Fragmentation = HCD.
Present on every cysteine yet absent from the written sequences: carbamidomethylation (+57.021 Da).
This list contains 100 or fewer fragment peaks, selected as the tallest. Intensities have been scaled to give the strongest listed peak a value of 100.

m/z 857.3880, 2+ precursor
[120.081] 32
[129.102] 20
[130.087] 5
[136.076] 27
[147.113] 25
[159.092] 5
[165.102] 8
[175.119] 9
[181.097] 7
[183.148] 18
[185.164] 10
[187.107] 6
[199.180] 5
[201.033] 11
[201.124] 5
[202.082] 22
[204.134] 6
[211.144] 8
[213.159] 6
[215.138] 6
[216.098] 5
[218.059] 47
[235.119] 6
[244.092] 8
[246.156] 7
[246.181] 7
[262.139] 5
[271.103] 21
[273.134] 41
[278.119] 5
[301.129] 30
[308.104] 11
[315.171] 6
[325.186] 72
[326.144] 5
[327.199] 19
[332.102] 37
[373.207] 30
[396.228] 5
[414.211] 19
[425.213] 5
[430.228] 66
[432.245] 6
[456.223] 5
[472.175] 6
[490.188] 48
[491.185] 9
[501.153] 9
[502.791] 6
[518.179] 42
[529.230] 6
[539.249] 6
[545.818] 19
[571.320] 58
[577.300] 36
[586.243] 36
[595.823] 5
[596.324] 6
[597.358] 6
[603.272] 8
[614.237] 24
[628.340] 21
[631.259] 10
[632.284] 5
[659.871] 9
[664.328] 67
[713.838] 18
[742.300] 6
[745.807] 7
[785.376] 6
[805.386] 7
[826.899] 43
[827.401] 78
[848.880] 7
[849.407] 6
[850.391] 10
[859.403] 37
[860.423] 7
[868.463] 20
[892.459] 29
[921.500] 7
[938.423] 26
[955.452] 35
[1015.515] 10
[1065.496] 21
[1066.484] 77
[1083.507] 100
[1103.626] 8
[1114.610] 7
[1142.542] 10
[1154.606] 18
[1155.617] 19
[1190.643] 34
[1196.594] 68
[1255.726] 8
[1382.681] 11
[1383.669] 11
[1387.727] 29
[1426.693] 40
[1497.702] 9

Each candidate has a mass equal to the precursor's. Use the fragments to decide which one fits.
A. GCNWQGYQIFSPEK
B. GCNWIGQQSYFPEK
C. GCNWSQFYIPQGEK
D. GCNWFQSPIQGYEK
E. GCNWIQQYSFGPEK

The answer is GCNWIQQYSFGPEK, option E. b and y ions that find a matching peak: 7 for A, 9 for B, 6 for C, 6 for D and 14 for E.

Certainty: 99%
Fragment ions: 147.113 is y1 | 373.207 is y3 | 430.228 is y4 | 577.300 is y5 | 664.328 is y6 | 827.401 is y7 | 955.452 is y8 | 1083.507 is y9 | 1196.594 is y10 | 1382.681 is y11 | 218.059 is b2 | 332.102 is b3 | 518.179 is b4 | 631.259 is b5 | 129.102 is y1-H2O | 130.087 is y1-NH3 | 938.423 is y8-NH3 | 1065.496 is y9-H2O | 1066.484 is y9-NH3 | 501.153 is b4-NH3 | 614.237 is b5-NH3 | 742.300 is b6-NH3 | 490.188 is a4 | 603.272 is a5 | 848.880 is precursor-NH3 2+ | 273.134 is NW-CO internal | 301.129 is NW internal | 414.211 is NWI internal | 120.081 is F immonium | 136.076 is Y immonium | 159.092 is W immonium